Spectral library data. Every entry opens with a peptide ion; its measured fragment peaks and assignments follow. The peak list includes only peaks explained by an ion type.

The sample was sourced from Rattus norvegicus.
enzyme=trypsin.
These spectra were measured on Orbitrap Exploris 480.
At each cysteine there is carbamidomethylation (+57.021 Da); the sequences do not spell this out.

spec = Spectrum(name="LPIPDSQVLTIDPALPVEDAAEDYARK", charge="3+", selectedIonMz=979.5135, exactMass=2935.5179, peaks={129.102: (11, "y1-H2O"), 136.076: (11, "immonium Y"), 147.113: (6, "y1"), 183.149: (14, "a2"), 211.144: (18, "b2"), 282.181: (6, "internal PAL"), 284.124: (8, "internal DPA"), 326.172: (8, "internal IPD"), 330.166: (9, "internal TID"), 527.246: (11, "internal PDSQV"), 537.316: (16, "y4"), 640.333: (11, "internal PDSQVL"), 850.466: (18, "b8"), 923.456: (9, "y8"), 963.549: (11, "b9"), 1038.483: (15, "y9"), 1064.598: (15, "b10"), 1167.525: (25, "y10"), 1266.591: (12, "y11"), 1292.715: (23, "b12"), 1363.648: (100, "y12"), 1460.807: (11, "b14"), 1644.808: (7, "y15")})
Estimated confidence: high, 99%

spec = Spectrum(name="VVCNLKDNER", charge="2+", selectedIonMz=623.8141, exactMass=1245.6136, peaks={133.043: (47, "immonium C(cam)"), 171.149: (94, "a2"), 175.119: (47, "y1"), 199.144: (25, "b2"), 247.086: (5, "internal CN-CO"), 260.107: (7, "internal VC"), 275.081: (32, "internal CN"), 359.175: (11, "b3"), 374.150: (6, "internal VCN"), 388.166: (11, "internal CNL"), 418.205: (32, "y3"), 444.730: (9, "y7++"), 473.217: (5, "b4"), 515.740: (6, "y8-H2O++"), 516.234: (23, "y8-NH3++"), 524.746: (94, "y8++"), 533.232: (36, "y4"), 565.768: (5, "y9-NH3++"), 574.280: (39, "y9++"), 586.302: (4, "b5"), 615.299: (8, "p-NH3++"), 661.326: (61, "y5"), 774.411: (36, "y6"), 888.453: (54, "y7"), 1048.484: (100, "y8"), 1147.554: (8, "y9")})
Estimated confidence: high, 99%

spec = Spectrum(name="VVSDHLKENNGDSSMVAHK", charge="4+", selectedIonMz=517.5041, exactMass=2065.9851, peaks={129.102: (100, "y1-H2O"), 147.113: (24, "y1"), 171.149: (63, "a2"), 199.144: (17, "b2"), 284.172: (22, "y2"), 308.173: (6, "internal VAH"), 340.125: (12, "internal SDH"), 355.209: (22, "y3"), 453.210: (6, "internal SDHL"), 454.277: (24, "y4"), 585.319: (15, "y5"), 672.351: (12, "y6"), 759.382: (18, "y7"), 874.408: (7, "y8"), 931.430: (8, "y9"), 1868.857: (8, "y17"), 1967.921: (5, "y18")})
Estimated confidence: high, 99%